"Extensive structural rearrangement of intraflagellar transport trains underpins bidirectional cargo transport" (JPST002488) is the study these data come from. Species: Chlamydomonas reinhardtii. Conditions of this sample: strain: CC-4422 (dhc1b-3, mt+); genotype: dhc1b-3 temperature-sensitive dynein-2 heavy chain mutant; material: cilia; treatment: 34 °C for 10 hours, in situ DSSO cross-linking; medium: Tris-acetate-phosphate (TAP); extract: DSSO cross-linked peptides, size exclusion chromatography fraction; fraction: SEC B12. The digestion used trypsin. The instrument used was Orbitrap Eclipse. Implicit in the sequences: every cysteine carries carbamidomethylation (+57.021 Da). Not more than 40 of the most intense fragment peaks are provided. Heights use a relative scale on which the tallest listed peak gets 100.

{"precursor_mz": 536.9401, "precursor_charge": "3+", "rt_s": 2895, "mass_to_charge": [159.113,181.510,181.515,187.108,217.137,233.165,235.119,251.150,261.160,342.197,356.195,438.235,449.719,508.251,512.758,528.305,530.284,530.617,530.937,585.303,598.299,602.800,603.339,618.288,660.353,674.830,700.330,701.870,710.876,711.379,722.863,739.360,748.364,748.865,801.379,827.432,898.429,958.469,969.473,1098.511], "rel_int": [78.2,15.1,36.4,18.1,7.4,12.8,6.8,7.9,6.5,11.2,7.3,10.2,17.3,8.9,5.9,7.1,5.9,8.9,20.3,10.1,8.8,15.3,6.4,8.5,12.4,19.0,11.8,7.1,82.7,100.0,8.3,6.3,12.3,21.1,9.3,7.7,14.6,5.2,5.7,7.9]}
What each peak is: b6 at 711.38; y12^2 isotope at 748.87; precursor-H2O^3 at 530.94; y11^2 at 674.83; y7^2 at 449.72; y7 at 898.43; a2 at 233.17; y12^2 at 748.36; y5 at 700.33; y3 at 438.24; y4 at 585.30; y6 at 801.38; y10^2 at 618.29; y9 at 1098.51; internal LH at 251.15; b6^2 at 356.20; b2 at 261.16; y12-H2O^2 at 739.36; b9^2 at 512.76; y8 at 969.47
Match: IFLHEAPTDFYQK 99%
Modified residues: none | Precursor mass error: +0.0 ppm | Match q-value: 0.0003 | Source protein: Pyruvate kinase (CHLRE_03g144847v5, A0A2K3DV78) | Residues: 771-783